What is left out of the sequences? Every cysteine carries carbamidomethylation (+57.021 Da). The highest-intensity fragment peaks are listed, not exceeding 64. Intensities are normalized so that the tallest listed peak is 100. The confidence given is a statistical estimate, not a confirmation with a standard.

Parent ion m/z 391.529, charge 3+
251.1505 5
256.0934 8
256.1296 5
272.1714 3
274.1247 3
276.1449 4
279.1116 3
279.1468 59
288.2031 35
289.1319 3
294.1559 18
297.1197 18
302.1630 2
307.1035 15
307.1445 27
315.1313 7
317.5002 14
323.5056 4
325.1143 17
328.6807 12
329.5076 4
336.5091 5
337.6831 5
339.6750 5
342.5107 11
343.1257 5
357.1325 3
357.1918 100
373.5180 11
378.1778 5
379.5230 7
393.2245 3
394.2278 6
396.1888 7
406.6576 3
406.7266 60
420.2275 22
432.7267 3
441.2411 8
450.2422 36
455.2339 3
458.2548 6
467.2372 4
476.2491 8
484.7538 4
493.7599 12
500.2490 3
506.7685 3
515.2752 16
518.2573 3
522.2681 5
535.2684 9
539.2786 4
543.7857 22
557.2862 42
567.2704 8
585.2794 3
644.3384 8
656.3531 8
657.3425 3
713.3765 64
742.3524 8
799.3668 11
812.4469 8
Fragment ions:
307.1445  y2 +CK
420.2275  y3 +I
557.2862  y4 +H
279.1468  y4²⁺
656.3531  y5 +V
328.6807  y5²⁺
713.3765  y6 +G
357.1918  y6²⁺
812.4469  y7 +V
406.7266  y7²⁺
450.2422  y8²⁺ +S
493.7599  y9²⁺ +S
329.5076  y9³⁺
522.2681  y10²⁺ +G
289.1319  y2-H2O
539.2786  y4-H2O
441.2411  y8-H2O²⁺
484.7538  y9-H2O²⁺
256.0934  b3-H2O
343.1257  b4-H2O
251.1505  int(HI)
294.1559  int(GVH)
393.2245  int(VGVH)
Peptide call: EGSSVGVHICK (prob. 0.99)
Modified residues: only the fixed ones; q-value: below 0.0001; Precursor neutral mass: 1171.565 Da; Residues the ladder does not order: C10-K11

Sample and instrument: The sample was sourced from Myxococcus xanthus DK 1622. Recorded for this sample: strain: DK1622 background; material: cells. Protease used: trypsin. Recorded with HCD fragmentation (instrument: Orbitrap Exploris 480).